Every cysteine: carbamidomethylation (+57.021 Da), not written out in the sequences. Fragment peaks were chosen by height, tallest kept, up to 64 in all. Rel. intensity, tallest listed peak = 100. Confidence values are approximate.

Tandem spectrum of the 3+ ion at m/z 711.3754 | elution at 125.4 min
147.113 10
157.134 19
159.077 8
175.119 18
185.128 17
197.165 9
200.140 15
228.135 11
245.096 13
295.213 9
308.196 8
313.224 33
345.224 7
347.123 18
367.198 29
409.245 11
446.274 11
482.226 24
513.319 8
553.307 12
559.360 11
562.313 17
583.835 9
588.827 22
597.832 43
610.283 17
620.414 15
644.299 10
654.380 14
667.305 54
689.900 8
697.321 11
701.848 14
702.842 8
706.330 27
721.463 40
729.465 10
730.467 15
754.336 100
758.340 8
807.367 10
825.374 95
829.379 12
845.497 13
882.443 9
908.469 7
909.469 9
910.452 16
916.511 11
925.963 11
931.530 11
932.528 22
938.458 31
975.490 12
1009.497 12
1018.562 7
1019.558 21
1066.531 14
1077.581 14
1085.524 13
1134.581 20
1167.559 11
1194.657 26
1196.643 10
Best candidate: KALPPLTPM(ox)TGALASGGAN(deam)GYK
Assignment confidence: 95%
Molecular formula: C94H154N24O30S; Error: +2.8 ppm; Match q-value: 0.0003
Identified fragments: y8 at 754.336; y9 at 825.374; y7 at 667.305; b12^2+ at 597.832; b7 at 721.463; b3 at 313.224; y10 at 938.458; y3 at 367.198; y15^2+ at 706.330; b12 at 1194.657; y4 at 482.226; b12-18^2+ at 588.827; internal AL-28 at 157.134; b11^2+ at 562.313; y6 at 610.283; internal AL at 185.128; y19^2+ at 910.452; b6 at 620.414; b2 at 200.140; b13^2+ at 654.380; internal PM(ox) at 245.096; y11 at 1009.497; b11-18^2+ at 553.307; y13 at 1167.559; internal PPLT at 409.245; y15-18^2+ at 697.321; y9-18 at 807.367; y1 at 147.113; b3-18 at 295.213; internal TG at 159.077; internal LPP at 308.196

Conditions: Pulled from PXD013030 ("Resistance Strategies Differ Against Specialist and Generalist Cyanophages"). Recorded for this sample: organism: Synechococcus; treatment: cyanophage infection. The proteins underwent trypsin digestion. The measurements used Q Exactive as the mass spectrometer and HCD for fragmentation.